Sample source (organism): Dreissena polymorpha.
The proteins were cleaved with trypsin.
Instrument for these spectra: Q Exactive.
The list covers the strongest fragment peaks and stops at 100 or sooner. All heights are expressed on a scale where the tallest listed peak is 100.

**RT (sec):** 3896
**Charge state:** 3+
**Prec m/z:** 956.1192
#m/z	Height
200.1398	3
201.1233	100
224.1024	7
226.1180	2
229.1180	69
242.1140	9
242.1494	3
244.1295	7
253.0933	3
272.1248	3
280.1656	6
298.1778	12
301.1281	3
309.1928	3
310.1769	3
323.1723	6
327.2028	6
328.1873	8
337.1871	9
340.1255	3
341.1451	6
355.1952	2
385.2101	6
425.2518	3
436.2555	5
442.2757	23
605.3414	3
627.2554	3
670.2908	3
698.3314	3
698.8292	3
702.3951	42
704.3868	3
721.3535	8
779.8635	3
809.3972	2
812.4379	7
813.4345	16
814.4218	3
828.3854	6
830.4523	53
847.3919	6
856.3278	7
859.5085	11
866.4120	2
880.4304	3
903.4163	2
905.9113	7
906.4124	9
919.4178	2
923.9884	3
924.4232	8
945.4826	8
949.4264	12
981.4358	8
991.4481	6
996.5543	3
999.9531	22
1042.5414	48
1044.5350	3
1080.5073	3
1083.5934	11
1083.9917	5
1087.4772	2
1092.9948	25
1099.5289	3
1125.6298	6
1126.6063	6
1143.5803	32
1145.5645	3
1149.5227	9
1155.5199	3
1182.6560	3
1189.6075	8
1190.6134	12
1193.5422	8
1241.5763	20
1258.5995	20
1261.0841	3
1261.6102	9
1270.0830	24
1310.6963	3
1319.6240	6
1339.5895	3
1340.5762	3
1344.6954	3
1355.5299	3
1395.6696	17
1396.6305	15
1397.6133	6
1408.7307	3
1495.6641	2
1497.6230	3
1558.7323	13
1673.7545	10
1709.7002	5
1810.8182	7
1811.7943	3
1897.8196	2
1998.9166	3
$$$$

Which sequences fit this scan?
DIVGPSIWTSHDYHDTPDQPYPAVR
Conf.: near certain

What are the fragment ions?
- y4, 442.2757
- y5, 605.3414
- y6, 702.3951
- y7, 830.4523
- y8, 945.4826
- y9, 1042.5414
- y10, 1143.5803
- y11, 1258.5995
- y12, 1395.6696
- y12^2+, 698.3314
- y13, 1558.7323
- y13^2+, 779.8635
- y14, 1673.7545
- y15, 1810.8182
- y15^2+, 905.9113
- y16^2+, 949.4264
- y17, 1998.9166
- y17^2+, 999.9531
- y18^2+, 1092.9948
- y19^2+, 1149.5227
- y21^2+, 1241.5763
- y22^2+, 1270.0830
- y23^2+, 1319.6240
- b2, 229.1180
- b3, 328.1873
- b4, 385.2101
- y4-NH3, 425.2518
- y7-NH3, 813.4345
- y14-H2O^2+, 828.3854
- y17-NH3^2+, 991.4481
- y18-H2O^2+, 1083.9917
- y22-H2O^2+, 1261.0841
- b3-H2O, 310.1769
- a2, 201.1233
- GPS-H2O internal, 224.1024
- QP internal, 226.1180
- GPS internal, 242.1140
- HD internal, 253.0933
- PSI-H2O internal, 280.1656
- PSI internal, 298.1778
- YH internal, 301.1281
- SHD internal, 340.1255
- PDQ internal, 341.1451
- GPSI internal, 355.1952
- y12^2+ isotope, 698.8292
- y15^2+ isotope, 906.4124

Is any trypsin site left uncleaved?
Missed sites: 0.

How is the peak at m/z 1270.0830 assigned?
The peak at m/z 1270.0830 belongs to y22^2+, i.e. the last 22 residues (GPSIWTSHDYHDTPDQPYPAVR), charge 2+.

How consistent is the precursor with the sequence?
The mass error is 0.0 ppm, as the calculated m/z is 956.1192.